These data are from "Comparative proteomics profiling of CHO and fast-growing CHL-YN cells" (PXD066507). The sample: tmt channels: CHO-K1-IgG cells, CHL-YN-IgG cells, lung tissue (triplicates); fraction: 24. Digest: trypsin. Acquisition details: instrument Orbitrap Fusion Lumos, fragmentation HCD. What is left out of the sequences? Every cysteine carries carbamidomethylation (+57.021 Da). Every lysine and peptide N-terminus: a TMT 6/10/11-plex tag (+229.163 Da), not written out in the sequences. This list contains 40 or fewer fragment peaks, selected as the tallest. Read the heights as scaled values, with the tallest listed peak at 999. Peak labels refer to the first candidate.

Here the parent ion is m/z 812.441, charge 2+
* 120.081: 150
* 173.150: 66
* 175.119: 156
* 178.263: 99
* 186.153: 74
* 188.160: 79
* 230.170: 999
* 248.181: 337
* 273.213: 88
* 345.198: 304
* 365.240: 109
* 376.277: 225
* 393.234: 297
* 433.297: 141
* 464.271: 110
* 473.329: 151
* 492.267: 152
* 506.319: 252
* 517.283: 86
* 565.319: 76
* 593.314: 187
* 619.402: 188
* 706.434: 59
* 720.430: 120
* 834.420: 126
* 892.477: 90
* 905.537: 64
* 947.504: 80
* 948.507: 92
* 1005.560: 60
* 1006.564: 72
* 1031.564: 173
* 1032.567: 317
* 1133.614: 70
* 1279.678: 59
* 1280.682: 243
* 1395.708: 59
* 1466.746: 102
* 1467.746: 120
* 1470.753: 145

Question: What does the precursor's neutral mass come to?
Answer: Taking the proton mass 1.00728 off the m/z and then multiplying by 2 gives 1622.867 Da.

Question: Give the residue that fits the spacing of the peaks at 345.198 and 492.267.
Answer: The spacing of 147.069 matches phenylalanine (F), whose residue mass is 147.068.

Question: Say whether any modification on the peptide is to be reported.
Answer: None.

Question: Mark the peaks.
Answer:
* 175.119 = y1
* 1031.564 = y10
* 1279.678 = y12
* 345.198 = b1
* 492.267 = b2
* 593.314 = b3
* 834.420 = b6
* 947.504 = b7
* 464.271 = a2
* 565.319 = a3
* 120.081 = immonium F
* 230.170 = cleaved tag
* 948.507 = b7 isotope

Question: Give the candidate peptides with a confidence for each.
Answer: {"DFTPSGIVGAFQR": "99%"}

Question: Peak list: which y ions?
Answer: y1, y10 and y12.